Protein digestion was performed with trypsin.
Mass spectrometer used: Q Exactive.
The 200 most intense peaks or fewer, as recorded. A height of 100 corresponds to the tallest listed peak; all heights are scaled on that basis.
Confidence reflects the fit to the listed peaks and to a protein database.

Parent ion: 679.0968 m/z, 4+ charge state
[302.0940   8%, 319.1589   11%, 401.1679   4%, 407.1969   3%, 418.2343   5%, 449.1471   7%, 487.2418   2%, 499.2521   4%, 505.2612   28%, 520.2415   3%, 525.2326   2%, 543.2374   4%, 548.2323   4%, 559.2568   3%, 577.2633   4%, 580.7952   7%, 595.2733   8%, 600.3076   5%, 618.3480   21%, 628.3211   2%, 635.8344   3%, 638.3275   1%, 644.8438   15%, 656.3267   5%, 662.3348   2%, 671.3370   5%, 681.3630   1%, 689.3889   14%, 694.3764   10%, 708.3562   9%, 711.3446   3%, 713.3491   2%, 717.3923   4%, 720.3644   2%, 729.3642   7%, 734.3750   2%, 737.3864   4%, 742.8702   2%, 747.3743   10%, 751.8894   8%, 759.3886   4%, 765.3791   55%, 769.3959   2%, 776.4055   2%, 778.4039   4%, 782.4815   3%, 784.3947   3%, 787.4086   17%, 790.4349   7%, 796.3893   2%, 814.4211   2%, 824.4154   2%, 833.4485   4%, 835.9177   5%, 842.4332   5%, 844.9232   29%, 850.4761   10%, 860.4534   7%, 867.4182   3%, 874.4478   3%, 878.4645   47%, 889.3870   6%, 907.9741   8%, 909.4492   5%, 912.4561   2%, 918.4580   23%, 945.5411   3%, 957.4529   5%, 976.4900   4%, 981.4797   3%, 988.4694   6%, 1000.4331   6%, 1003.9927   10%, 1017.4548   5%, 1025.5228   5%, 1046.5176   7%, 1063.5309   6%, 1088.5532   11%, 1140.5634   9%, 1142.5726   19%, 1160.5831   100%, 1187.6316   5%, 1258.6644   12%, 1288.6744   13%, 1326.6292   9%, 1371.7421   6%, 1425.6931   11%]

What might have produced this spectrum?
1. KYDSTLGIFDADVKPSGETAISVDGK	0.99

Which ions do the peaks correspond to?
{"1160.5831": "y12+", "765.3791": "b7+", "878.4645": "b8+", "844.9232": "y17++", "505.2612": "y5+", "918.4580": "y18++", "618.3480": "y6+", "1142.5726": "y12-H2O+", "787.4086": "y16++", "644.8438": "y13++", "689.3889": "y7+", "1288.6744": "y13+", "1425.6931": "b13+", "319.1589": "y3+", "747.3743": "b7-H2O+", "694.3764": "y14++", "1003.9927": "b19-H2O++", "1326.6292": "b12+", "1140.5634": "b10+", "708.3562": "b6+", "595.2733": "b5+", "751.8894": "y15++", "860.4534": "b8-H2O+", "790.4349": "y8+", "580.7952": "y12++", "1063.5309": "y11+", "835.9177": "y17-H2O++", "418.2343": "y4+", "909.4492": "y18-H2O++", "1025.5228": "b9+", "401.1679": "DADV internal", "976.4900": "y10+", "737.3864": "a7+", "778.4039": "y16-H2O++", "577.2633": "b5-H2O+", "635.8344": "y13-H2O++", "407.1969": "b3+", "713.3491": "b13++"}

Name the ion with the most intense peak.
The signal at m/z 1160.5831 is annotated y12+: the last 12 residues (PSGETAISVDGK), charge 1+.

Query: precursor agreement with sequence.
From the calculated m/z, 679.0946, an error of +3.2 ppm follows.